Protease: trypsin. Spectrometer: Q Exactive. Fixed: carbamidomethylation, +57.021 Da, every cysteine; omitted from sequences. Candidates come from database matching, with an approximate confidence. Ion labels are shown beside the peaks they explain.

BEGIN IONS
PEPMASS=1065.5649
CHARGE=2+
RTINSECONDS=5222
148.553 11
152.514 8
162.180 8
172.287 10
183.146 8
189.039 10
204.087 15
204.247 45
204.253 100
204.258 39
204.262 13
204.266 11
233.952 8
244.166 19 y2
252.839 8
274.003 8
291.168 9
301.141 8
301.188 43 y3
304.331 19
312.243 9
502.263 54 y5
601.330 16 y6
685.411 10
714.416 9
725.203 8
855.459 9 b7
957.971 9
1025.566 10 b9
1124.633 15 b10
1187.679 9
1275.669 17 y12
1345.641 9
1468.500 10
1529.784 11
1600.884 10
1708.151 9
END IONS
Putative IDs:
#1 VLRDELEGLVQNYVSNGPK, probability 90%
PTMs: none | Molecular formula: C93H152N26O31 | Monoisotopic mass: 2129.1117 Da | Error: +1.7 ppm | Share of listed intensity explained: 29% | Backbone bonds with an ion: 7 of 18 | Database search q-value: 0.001